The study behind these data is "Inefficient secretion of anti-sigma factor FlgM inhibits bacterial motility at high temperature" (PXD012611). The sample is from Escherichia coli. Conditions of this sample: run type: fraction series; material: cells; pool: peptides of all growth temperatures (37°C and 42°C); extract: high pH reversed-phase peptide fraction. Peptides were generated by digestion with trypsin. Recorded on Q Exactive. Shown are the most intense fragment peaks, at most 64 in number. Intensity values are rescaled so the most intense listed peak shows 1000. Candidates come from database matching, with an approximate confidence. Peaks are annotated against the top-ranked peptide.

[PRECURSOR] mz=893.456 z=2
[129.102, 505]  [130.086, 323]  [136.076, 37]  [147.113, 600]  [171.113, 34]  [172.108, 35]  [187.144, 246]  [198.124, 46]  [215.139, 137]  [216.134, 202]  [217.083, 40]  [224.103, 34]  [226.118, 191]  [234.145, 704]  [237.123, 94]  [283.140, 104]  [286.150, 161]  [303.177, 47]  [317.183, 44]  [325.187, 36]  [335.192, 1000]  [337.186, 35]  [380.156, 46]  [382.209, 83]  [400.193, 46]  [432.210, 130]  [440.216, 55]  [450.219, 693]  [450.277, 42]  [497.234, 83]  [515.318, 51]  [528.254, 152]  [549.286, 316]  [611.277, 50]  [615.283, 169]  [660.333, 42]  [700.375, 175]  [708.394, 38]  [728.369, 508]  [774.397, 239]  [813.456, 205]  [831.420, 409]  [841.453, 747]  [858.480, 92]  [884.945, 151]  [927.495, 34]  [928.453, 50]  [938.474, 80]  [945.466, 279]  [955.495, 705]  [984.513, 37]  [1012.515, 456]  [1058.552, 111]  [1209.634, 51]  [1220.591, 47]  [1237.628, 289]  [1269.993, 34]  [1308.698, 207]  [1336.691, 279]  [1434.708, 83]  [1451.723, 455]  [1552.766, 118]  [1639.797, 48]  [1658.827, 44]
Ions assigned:
- 335.192: y3
- 841.453: b7
- 955.495: b8
- 234.145: y2
- 450.219: y4
- 147.113: y1
- 728.369: b6
- 129.102: y1-H2O
- 1012.515: b9
- 1451.723: b13
- 831.420: y8
- 130.086: y1-NH3
- 549.286: y5
- 1237.628: b11
- 1336.691: b12
- 945.466: y9
- 774.397: y7
- 1308.698: a12
- 813.456: a7
- 216.134: y2-H2O
- 226.118: internal-PQ
- 700.375: a6
- 615.283: b5
- 286.150: b2
- 528.254: b4
- 884.945: precursor-NH3^2
- 432.210: y4-H2O
- 1552.766: b14
- 1058.552: y10
- 283.140: internal-GPQ
- 382.209: internal-LNGP
- 1434.708: b13-NH3
- 938.474: b8-NH3
- 440.216: internal-PQVD
- 1209.634: a11
- 1639.797: b15
- 1220.591: b11-NH3
- 400.193: b3
- 198.124: internal-PQ-CO
- 317.183: y3-H2O
- 217.083: internal-DT
- 325.187: internal-PQV
- 927.495: a8
First choice: RENQSLLNGPQVDTSK (prob. 99%)
Bonds covered: 13 of 15 | Source protein: Protein phosphatase CheZ (cheZ, Q8XCG0) | Position in protein: 180-195 | Residues whose order the peaks leave open: R1-E2, P10-Q11